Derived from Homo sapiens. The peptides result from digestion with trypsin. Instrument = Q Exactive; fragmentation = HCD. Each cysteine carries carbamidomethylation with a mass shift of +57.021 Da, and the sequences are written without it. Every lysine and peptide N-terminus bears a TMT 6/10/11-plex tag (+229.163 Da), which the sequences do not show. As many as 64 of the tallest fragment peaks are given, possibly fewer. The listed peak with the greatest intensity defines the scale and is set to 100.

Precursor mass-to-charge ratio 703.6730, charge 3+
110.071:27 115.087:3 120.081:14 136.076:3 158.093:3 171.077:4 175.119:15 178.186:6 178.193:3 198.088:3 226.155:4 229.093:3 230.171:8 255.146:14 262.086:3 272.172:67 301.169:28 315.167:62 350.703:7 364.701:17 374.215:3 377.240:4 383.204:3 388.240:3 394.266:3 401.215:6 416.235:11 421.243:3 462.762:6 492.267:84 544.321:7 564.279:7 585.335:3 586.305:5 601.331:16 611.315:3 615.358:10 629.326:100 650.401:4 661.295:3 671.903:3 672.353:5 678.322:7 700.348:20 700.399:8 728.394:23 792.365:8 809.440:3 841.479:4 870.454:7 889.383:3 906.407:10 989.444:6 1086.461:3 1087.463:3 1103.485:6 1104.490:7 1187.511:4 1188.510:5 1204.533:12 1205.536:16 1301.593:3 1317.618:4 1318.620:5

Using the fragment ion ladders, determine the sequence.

The neutral mass of the precursor (m/z 703.6730, 3+) is 2107.997 Da.

y series, reading in from the C-terminus, initial value water plus a proton (19.018):
y1 175.119: +156.101 = R
y2 272.172: +97.053 = P
y3 401.215: +129.043 = E
y4 564.279: +163.064 = Y
y5 678.322: +114.043 = N
y6 792.365: +114.043 = N
y7 906.407: +114.042 = N
Step from the last y ion to MH+: 1202.60 = a stretch of undetermined residues

In the b series, reading runs from the N-terminus and begins at a proton (1.007):
b1 377.240: +376.233 = F with the terminal +229.16
b2 492.267: +115.027 = D
b3 629.326: +137.059 = H
b4 728.394: +99.068 = V
b5 841.479: +113.085 = L/I

b 841.479 plus y 906.407 differs from the neutral mass plus two protons by 362.13 = a stretch of undetermined residues

Partial sequence: FDHVL<362.13>NNNYEPR. Leu and Ile weigh the same, so both are written L.

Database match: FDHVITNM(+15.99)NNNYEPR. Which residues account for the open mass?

362.13 Da is TNM(+15.99), whose residues add up to 362.126.
The whole peptide comes to 2107.995 Da, against 2107.997 measured.

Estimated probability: 0.99
Matched peaks: {"H immonium": 110.071, "F immonium": 120.081, "Y immonium": 136.076, "y1-17": 158.093, "y1": 175.119, "internal NN": 229.093, "whole tag": 230.171, "y2-17": 255.146, "internal NM(+15.99)": 262.086, "y2": 272.172, "b3^2": 315.167, "b4^2": 364.701, "b1": 377.240, "y3-18": 383.204, "y3": 401.215, "b5^2": 421.243, "b6-18^2": 462.762, "b2": 492.267, "y4": 564.279, "a3": 601.331, "b3-18": 611.315, "b3": 629.326, "y5-17": 661.295, "y5": 678.322, "a4": 700.399, "b4": 728.394, "y6": 792.365, "b5": 841.479, "y7-17": 889.383, "y7": 906.407, "y8-64": 989.444, "y9-64": 1103.485, "y9-64 isotope": 1104.490, "y10-64": 1204.533, "y10-64 isotope": 1205.536, "y11-64": 1317.618, "y11-64 isotope": 1318.620}